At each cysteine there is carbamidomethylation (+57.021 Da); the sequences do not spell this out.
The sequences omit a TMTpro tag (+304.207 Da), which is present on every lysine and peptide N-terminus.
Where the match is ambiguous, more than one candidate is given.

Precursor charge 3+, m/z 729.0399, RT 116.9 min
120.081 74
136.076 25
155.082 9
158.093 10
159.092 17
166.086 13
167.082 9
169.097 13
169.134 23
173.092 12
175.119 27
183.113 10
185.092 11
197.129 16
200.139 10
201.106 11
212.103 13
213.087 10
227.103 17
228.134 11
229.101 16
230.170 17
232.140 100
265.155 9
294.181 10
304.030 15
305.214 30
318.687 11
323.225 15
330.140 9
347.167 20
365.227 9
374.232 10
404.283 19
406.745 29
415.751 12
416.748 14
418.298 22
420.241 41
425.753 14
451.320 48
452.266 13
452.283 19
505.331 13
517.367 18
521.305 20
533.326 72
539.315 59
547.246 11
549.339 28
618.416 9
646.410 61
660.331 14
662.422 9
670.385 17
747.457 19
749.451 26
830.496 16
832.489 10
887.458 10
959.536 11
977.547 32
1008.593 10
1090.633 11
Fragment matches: 120.081 is imm(F); 533.326 is b2+; 646.410 is b3+; 420.241 is b1+; 977.547 is b6+; 305.214 is cleaved tag; 747.457 is b4+; 830.496 is b5-H2O+; 505.331 is a2+; 166.086 is y1+; 959.536 is b6-H2O+; 1090.633 is b7+; 265.155 is y2+; 618.416 is a3+
Candidate: DIITTELNSATDNPMVF
Confidence: high, 99%
Modified residues: only the fixed ones | Formula: C89[13C]7H154N20[15N]2O33S | Monoisotopic mass: 2184.0945 Da | Precursor mass error: +1.5 ppm | Observed mass: 2184.098 Da | Residues the ladder does not order: T5-E6, N8-M15

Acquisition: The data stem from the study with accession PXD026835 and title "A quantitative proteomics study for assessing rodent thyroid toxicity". Source organism: Rattus norvegicus. Sample details: strain: Wistar (RjHan:WI), male; material: liver; fraction: 2. The proteins had been digested by trypsin. Acquired on Q Exactive HF with HCD.